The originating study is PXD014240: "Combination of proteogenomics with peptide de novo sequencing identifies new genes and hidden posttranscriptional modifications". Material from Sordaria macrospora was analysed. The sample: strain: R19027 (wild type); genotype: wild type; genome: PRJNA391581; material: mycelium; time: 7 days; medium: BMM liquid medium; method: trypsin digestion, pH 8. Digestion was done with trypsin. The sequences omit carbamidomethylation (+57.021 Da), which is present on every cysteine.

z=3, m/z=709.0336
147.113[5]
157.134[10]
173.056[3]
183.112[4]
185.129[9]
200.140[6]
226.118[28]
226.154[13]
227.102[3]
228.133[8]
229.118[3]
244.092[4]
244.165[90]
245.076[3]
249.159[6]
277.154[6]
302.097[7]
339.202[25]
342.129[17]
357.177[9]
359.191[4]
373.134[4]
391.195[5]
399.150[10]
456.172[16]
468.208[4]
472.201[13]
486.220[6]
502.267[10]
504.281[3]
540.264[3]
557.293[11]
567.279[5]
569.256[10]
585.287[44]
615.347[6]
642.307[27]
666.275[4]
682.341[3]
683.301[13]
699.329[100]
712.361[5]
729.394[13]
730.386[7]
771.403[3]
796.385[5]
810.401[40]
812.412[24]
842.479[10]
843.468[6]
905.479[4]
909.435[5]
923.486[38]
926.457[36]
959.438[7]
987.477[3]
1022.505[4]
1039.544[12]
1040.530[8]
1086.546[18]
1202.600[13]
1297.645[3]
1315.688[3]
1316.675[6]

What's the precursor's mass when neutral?
2124.079 Da, i.e. (m/z − 1.00728) × 3.

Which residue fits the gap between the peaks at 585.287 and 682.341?
A difference of 97.054 is observed; it matches proline (P), residue mass 97.053.

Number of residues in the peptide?
The peptide is 20 residues long.

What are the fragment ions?
ion	m/z
y1 +K	147.113
y2 +P	244.165
y3 +D	359.191
y6 +GPE	642.307
y7 +G	699.329
y8 +L	812.412
y9 +N	926.457
y10 +L	1039.544
y11 +Y	1202.600
y12 +L	1315.688
b2 +LA	185.129
b4 +GD	357.177
b5 +E	486.220
b6 +V	585.287
b7 +P	682.341
b8 +Q	810.401
b9 +L	923.486
b10 +Y	1086.546
y2-H2O	226.154
y9-NH3	909.435
y10-NH3	1022.505
b5-H2O	468.208
b6-H2O	567.279
b9-H2O	905.479
a2	157.134
a6	557.293
int(GD)	173.056
int(LN-CO)	200.140
int(PQ)	226.118
int(PE)	227.102
int(LN)	228.133
int(EV)	229.118
int(AGD)	244.092
int(DE)	245.076
int(LY-CO)	249.159
int(LY)	277.154
int(GDE)	302.097
int(PQL)	339.202
int(PED)	342.129
int(AGDE)	373.134
int(YLN)	391.195
int(GPED)	399.150
int(PQLY)	502.267
int(LYLN)	504.281
int(PQLYL)	615.347
int(PQLYLN)	729.394

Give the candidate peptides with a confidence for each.
LAGDEVPQLYLNLGGPEDPK (firm)

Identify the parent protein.
Beta-glucosidase cel3A (SMACR_04515, A0A8S8ZR20), residues 793 to 812.

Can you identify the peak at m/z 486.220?
Peak m/z 486.220 -> b5: the first 5 residues (LAGDE), charge 1+.

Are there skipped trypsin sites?
None.

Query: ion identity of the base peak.
Assignment for m/z 699.329: y7, i.e. the last 7 residues (GGPEDPK), charge 1+.